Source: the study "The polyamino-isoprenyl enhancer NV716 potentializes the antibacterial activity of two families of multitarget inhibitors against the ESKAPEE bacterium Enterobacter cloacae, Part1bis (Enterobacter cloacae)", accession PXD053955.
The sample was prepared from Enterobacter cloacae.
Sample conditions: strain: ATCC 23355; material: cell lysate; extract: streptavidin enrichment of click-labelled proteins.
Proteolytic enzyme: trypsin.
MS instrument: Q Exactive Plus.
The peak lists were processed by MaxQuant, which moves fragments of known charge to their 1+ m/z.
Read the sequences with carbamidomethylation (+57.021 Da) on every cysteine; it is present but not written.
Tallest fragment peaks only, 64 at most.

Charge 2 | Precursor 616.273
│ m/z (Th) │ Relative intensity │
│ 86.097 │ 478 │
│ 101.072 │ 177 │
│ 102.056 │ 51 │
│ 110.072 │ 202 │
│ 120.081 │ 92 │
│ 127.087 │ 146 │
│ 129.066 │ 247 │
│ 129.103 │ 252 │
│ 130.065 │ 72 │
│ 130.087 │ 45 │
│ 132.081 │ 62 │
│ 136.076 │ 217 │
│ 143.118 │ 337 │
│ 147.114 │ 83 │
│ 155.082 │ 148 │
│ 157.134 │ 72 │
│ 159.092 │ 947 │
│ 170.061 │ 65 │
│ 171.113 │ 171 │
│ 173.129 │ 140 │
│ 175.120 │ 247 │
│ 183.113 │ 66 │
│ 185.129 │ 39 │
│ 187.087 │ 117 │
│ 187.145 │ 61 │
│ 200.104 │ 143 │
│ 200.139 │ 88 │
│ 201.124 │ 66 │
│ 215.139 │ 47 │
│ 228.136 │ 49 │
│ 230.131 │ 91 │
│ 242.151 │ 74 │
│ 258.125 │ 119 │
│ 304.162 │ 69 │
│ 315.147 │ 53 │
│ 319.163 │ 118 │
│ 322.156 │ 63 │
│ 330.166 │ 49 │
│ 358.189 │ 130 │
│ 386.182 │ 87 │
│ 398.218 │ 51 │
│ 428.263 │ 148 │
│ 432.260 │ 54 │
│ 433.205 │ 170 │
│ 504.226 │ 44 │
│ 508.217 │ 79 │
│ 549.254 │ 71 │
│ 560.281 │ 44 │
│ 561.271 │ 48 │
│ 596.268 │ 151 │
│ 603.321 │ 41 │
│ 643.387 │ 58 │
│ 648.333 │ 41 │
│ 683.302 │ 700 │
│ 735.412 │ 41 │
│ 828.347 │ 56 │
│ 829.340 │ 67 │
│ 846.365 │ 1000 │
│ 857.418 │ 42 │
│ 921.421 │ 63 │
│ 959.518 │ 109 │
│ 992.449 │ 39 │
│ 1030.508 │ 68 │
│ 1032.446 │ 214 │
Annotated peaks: y1 147.114 | y3 319.163 | y4 433.205 | y5 596.268 | y6 683.302 | y7 846.365 | y8 1032.446 | b2 129.066 | b3 200.104 | b4 386.182 | y1-H2O 129.103 | y1-NH3 130.087 | y7-H2O 828.347 | y7-NH3 829.340 | y8-NH3 2+ 508.217 | a2 101.072 | a4 358.189 | internal-AW-CO 230.131 | internal-AW 258.125 | internal-GAW 315.147 | Imm-Y 136.076 | Imm-W 159.092
ID: AGAWYSYNGDK, very strong, 99%
Mods: none | Chemical formula: C56H74N14O18 | Theoretical neutral mass: 1230.5306 Da | Intensity explained: 56% | Backbone bonds with an ion: 8 of 10 | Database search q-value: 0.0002 | Protein's organism: Enterobacter cloacae | Measured neutral mass: 1230.531 Da